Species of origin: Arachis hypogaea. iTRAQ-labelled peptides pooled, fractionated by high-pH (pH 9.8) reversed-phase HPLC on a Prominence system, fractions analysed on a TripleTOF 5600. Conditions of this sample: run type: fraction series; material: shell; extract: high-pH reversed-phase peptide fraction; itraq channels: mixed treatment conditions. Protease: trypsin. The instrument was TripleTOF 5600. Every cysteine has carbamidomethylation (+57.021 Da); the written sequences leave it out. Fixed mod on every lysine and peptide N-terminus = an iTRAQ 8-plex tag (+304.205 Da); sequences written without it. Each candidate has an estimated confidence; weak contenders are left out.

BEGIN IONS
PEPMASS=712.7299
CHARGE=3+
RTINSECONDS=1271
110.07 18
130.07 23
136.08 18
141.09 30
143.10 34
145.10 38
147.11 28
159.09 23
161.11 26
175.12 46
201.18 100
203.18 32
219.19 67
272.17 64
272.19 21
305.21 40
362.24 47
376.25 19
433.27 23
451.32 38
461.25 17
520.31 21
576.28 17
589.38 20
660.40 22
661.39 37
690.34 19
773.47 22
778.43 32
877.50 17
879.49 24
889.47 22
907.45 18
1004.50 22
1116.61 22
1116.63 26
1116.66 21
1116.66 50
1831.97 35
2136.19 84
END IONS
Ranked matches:
* GWTNSGLPWKEPR (90%)
Molecular formula: C84[13C]14H150N26[15N]2O25; Precursor mass error: -2.7 ppm; Intensity explained: 28%; Bonds covered: 5 of 12
Fragment annotation:
* 159.09 = Imm-W
* 175.12 = y1
* 272.17 = y2
* 305.21 = cleaved tag
* 362.24 = b1
* 520.31 = a2
* 907.45 = b6
* 1116.66 = y6
* 2136.19 = parent